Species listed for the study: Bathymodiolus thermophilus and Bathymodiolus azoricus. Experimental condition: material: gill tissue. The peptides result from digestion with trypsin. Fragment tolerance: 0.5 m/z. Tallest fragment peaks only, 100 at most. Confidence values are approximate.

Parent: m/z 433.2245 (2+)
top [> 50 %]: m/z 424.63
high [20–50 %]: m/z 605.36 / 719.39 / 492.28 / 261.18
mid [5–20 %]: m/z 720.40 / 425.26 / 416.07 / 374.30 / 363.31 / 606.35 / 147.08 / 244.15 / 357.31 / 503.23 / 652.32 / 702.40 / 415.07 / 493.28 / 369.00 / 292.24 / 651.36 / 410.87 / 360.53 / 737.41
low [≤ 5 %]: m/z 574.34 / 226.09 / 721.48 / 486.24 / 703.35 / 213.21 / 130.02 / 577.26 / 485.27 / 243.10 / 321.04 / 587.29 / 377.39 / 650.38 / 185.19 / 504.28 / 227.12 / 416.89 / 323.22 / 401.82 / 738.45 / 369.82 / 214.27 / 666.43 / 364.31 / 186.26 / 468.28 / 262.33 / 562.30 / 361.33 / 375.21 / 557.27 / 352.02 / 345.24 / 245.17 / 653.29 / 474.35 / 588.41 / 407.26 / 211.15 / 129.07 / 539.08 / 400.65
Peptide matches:
1. KYAELNQ	confident, 99%
Modified residues: none
Precursor error: +0.4 ppm
Matched intensity: 71%
Cleavages seen: 6 of 6
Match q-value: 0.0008
Order not shown by the fragments: none
Matched peaks: p-H2O++ = 424.63; b5 = 605.36; b6 = 719.39; b4 = 492.28; y2 = 261.18; y3 = 374.30; b3 = 363.31; b5 iso1 = 606.35; y1 = 147.08; y2-NH3 = 244.15; y3-NH3 = 357.31; y4 = 503.23; b6-NH3 = 702.40; b4 iso1 = 493.28; b2 = 292.24; y6 = 737.41; y5 = 574.34; y4-NH3 = 486.24; b6-NH3 iso1 = 703.35; y1-NH3 = 130.02; y4-H2O = 485.27; y2-H2O = 243.10; b5-H2O = 587.29; y4 iso1 = 504.28; y6 iso1 = 738.45; b3 iso1 = 364.31; y3 iso1 = 375.21